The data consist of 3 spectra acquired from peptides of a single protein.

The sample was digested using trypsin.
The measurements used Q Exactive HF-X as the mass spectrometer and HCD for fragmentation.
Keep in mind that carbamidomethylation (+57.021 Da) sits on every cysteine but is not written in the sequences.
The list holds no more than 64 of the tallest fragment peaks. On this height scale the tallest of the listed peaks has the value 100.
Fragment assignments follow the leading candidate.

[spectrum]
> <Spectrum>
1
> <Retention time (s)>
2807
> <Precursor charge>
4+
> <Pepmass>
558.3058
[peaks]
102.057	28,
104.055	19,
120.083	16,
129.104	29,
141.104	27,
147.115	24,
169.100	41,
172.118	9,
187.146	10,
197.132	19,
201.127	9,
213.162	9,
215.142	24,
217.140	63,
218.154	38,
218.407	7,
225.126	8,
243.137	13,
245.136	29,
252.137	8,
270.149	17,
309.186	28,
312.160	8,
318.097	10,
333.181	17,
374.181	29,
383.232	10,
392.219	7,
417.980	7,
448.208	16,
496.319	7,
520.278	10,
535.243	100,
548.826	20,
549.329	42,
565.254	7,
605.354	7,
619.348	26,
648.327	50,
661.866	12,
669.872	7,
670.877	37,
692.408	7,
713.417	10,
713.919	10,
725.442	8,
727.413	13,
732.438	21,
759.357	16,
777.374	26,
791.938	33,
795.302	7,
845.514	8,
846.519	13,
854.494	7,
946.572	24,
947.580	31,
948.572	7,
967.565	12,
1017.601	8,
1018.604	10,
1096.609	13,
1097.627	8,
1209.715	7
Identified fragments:
| m/z | ion |
|---|---|
| 102.057 | imm. E |
| 104.055 | imm. M |
| 129.104 | y1-H2O |
| 147.115 | y1 |
| 187.146 | internal TI-CO |
| 197.132 | internal TI-H2O |
| 201.127 | y2-NH3 |
| 215.142 | internal TI |
| 217.140 | a2 |
| 218.154 | y2 |
| 225.126 | internal IE-H2O |
| 243.137 | internal IE |
| 245.136 | b2 |
| 318.097 | internal SDD |
| 333.181 | y3 |
| 374.181 | b3 |
| 448.208 | y4 |
| 535.243 | y5 |
| 648.327 | y6 |
| 661.866 | b11-H2O++ |
| 670.877 | b11++ |
| 727.413 | b12++ |
| 759.357 | y7-H2O |
| 777.374 | y7 |
| 791.938 | b13++ |
Sequence: MIEIEKPRIETIEISDDAK
Confidence: 0.99
Other possibilities: nothing close

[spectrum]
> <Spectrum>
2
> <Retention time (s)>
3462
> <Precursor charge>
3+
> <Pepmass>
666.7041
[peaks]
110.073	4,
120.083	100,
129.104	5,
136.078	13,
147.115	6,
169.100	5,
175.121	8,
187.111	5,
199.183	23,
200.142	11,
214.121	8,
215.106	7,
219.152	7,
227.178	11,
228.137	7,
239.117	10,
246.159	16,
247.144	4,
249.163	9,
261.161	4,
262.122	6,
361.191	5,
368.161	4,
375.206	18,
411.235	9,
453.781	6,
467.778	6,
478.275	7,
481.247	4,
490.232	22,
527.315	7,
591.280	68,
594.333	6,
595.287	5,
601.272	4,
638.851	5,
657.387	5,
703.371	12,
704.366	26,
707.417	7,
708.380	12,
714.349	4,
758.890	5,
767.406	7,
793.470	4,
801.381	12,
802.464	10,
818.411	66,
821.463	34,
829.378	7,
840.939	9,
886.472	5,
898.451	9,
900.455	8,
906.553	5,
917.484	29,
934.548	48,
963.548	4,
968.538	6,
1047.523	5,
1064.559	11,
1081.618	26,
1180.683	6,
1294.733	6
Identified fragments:
| m/z | ion |
|---|---|
| 110.073 | imm. H |
| 120.083 | imm. F |
| 175.121 | y1 |
| 199.183 | a2 |
| 200.142 | internal LN-CO |
| 214.121 | internal VN |
| 227.178 | b2 |
| 228.137 | internal LN |
| 246.159 | y2 |
| 261.161 | internal IF |
| 361.191 | internal FVN |
| 368.161 | internal TEH |
| 375.206 | y3 |
| 411.235 | b7++ |
| 467.778 | b8++ |
| 481.247 | internal LTEH |
| 490.232 | y4 |
| 591.280 | y5 |
| 594.333 | b5 |
| 704.366 | y6 |
| 707.417 | b6 |
| 793.470 | a7 |
| 801.381 | y7-NH3 |
| 818.411 | y7 |
| 821.463 | b7 |
| 886.472 | y15++ |
| 900.455 | y8-NH3 |
| 906.553 | a8 |
| 917.484 | y8 |
| 934.548 | b8 |
| 1047.523 | y9-NH3 |
| 1064.559 | y9 |
| 1081.618 | b9 |
| 1180.683 | b10 |
| 1294.733 | b11 |
Sequence: ILTEHLNIFVNLTDEAR
Confidence: 0.99
Other possibilities: nothing close

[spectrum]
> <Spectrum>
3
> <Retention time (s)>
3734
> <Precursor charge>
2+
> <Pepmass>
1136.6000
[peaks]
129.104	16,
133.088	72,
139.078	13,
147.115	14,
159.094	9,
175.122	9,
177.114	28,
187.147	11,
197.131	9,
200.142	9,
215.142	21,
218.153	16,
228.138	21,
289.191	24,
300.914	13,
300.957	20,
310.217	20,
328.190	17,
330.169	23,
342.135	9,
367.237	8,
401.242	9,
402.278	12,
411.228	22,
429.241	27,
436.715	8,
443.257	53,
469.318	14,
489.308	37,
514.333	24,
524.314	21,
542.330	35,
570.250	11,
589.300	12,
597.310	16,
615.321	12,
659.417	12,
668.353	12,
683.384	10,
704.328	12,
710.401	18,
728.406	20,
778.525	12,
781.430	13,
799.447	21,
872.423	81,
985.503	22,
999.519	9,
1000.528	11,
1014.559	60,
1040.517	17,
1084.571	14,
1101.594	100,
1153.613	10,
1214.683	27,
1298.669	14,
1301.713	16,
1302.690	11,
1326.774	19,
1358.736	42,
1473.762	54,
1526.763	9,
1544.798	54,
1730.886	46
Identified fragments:
| m/z | ion |
|---|---|
| 129.104 | y1-H2O |
| 147.115 | y1 |
| 159.094 | imm. W |
| 187.147 | a2 |
| 197.131 | b2-H2O |
| 200.142 | y2-H2O |
| 215.142 | b2 |
| 218.153 | y2 |
| 289.191 | y3 |
| 310.217 | b3-H2O |
| 328.190 | internal LDV |
| 330.169 | internal TLD |
| 402.278 | y4 |
| 429.241 | internal TLDV |
| 443.257 | b4 |
| 489.308 | y5 |
| 514.333 | a5 |
| 524.314 | b5-H2O |
| 542.330 | b5 |
| 659.417 | y7 |
| 710.401 | b6-H2O |
| 728.406 | b6 |
| 781.430 | b7-H2O |
| 799.447 | b7 |
| 1014.559 | y10 |
| 1040.517 | b10-H2O |
| 1084.571 | y11-NH3 |
| 1101.594 | y11 |
| 1153.613 | b11-H2O |
| 1214.683 | y12 |
| 1301.713 | y13 |
| 1358.736 | y14 |
| 1473.762 | y15 |
| 1544.798 | y16 |
| 1730.886 | y17 |
Sequence: LTLDVWADGSISPEEAVSLAAK
Confidence: 0.99
Other possibilities: nothing close

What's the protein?
DNA-directed RNA polymerase subunit alpha (rpoA, A0A2R7ZUH6, Carnobacterium divergens).

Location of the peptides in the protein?
MIEIEKPRIETIEISDDAK (1-19), LTLDVWADGSISPEEAVSLAAK (194-215), ILTEHLNIFVNLTDEAR (216-232).

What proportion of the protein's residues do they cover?
18% coverage, from 58 of 314 residues.